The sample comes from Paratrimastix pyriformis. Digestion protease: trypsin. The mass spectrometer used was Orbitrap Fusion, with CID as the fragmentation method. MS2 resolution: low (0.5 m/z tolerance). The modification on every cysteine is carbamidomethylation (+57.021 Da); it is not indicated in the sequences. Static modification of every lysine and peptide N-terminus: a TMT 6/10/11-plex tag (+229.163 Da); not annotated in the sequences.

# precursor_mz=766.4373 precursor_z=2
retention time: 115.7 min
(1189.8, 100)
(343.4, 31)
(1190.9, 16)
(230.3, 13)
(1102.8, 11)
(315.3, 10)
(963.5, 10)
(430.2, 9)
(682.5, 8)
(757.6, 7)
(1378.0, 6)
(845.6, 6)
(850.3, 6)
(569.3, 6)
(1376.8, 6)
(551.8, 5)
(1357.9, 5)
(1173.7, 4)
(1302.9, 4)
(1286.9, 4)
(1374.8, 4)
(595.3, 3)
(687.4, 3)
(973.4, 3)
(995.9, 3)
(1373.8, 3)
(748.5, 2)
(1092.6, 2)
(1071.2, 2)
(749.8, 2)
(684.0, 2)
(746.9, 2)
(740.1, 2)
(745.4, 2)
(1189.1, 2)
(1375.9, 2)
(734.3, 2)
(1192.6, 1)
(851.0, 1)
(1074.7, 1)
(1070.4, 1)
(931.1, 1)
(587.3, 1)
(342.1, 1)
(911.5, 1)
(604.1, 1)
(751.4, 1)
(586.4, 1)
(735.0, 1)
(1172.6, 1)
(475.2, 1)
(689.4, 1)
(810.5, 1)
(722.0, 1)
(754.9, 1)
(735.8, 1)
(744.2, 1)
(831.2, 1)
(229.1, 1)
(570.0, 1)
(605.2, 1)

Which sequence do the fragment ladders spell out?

Neutral precursor mass: 1530.860 Da, from m/z 766.4373 at charge 2+.

y ladder, starting at 19.018 for water plus a proton, read from the C-terminus:
y? 430.2: +411.2 = an unread stretch
y? 687.4: +257.2 = a mass that would fit A + W, or C(+57.02) + P, or E + Q, or R + T
y? 963.5: +276.1 = a mass that would fit E + F, or E + M(+15.99), or L/I + Y
y? 1189.8: +226.3 = a mass that would fit E + P, or L/I + L/I
Beyond the last y ion, up to the whole peptide (MH+): 342.1 = L/I with the terminal +229.16

b-ion ladder, read starting at the N-terminus, from a single proton (1.007):
b1 343.4: +342.4 = L/I with the terminal +229.16
b3 569.3: +225.9 = a mass that would fit E + P, or L/I + L/I
b4 682.5: +113.2 = L/I
b5 845.6: +163.1 = Y
b6 973.4: +127.8 = Q
b7 1102.8: +129.4 = E
b8 1173.7: +70.9 = A
b9 1286.9: +113.2 = L/I
b10 1357.9: +71.0 = A
Going from the last b ion to the whole peptide (MH+ minus water): 156.0 = R

Partial sequence: L(225.9 Da)LYQEALAR. Leu and Ile weigh the same, so both are written L.

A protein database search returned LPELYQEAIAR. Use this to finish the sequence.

225.9 = PE (calculated 226.095)
The whole peptide comes to 1530.861 Da, against 1530.860 measured.

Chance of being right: 99%
Matched peaks:
1189.8,y_10
343.4,b_1
1190.9,y_10 isotope
1102.8,b_7
315.3,a_1
963.5,y_8
430.2,y_4
682.5,b_4
757.6,precursor-H2O++
845.6,b_5
569.3,b_3
1357.9,b_10
1173.7,b_8
1286.9,b_9
595.3,y_10++
687.4,y_6
973.4,b_6